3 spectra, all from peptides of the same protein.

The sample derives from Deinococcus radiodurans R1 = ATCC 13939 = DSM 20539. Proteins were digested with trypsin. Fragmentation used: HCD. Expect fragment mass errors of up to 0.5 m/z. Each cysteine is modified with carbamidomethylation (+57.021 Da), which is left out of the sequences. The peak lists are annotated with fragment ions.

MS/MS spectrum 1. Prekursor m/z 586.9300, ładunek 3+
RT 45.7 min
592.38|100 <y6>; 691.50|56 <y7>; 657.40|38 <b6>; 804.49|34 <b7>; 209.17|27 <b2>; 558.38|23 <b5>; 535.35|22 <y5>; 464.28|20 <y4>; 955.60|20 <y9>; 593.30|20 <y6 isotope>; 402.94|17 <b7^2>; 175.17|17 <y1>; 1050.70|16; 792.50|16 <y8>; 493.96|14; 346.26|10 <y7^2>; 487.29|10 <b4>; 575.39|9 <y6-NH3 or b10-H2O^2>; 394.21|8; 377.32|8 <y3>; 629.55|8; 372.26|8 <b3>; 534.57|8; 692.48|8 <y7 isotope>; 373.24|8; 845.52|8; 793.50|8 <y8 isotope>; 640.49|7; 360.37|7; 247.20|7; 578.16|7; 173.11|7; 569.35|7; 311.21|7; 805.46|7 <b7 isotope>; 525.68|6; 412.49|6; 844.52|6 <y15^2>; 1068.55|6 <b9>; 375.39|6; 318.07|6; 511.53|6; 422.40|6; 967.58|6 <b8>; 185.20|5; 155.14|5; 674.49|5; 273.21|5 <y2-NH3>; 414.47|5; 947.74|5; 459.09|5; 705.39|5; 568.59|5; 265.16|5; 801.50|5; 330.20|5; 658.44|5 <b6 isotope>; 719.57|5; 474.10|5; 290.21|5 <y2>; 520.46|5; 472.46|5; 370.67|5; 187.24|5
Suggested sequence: AHYDAVM[+15.9949]YTVGASSDR
Estimated probability: 99%

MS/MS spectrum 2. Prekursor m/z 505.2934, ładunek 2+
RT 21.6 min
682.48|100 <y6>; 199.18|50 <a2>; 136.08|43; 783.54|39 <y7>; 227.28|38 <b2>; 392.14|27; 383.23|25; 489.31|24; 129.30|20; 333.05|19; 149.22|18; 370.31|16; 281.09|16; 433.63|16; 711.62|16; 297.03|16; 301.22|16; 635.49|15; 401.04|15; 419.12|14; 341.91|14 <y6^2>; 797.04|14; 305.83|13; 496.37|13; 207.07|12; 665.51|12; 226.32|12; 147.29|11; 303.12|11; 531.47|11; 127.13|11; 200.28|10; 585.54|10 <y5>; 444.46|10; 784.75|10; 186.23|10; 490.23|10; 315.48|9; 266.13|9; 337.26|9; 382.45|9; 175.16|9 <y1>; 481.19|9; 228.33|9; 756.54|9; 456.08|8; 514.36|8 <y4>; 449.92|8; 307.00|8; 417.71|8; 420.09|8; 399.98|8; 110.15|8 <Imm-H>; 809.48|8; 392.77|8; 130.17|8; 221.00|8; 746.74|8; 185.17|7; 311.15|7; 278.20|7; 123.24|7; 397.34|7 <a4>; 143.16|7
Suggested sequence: LLTPAHTTR
Estimated probability: 98%

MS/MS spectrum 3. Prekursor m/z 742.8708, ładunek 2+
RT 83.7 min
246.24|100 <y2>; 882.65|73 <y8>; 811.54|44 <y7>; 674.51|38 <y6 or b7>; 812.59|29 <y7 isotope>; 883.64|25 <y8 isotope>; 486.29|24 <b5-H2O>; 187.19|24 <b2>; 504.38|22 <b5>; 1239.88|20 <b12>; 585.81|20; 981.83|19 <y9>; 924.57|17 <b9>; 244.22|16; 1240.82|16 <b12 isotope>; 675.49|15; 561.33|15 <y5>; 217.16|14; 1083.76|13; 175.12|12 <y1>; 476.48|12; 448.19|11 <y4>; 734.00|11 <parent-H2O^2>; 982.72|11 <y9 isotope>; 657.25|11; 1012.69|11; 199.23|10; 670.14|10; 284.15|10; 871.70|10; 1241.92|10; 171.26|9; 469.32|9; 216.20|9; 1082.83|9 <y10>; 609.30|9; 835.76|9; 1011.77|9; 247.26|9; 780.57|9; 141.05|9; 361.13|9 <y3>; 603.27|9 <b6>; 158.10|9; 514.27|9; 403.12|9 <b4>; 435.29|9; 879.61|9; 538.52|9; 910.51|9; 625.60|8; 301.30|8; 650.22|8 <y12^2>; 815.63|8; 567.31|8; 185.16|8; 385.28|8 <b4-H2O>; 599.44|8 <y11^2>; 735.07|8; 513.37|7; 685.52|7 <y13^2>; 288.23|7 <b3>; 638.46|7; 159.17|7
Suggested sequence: DATDTVAHLLSDAR
Estimated probability: 99%

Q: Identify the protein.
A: Ferredoxin/ferredoxin--NADP reductase, putative (DR_0496, Q9RX19).

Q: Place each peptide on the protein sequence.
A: AHYDAVMYTVGASSDR (124-139), DATDTVAHLLSDAR (401-414), LLTPAHTTR (418-426).

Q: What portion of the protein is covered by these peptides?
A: 8% coverage, from 39 of 479 residues.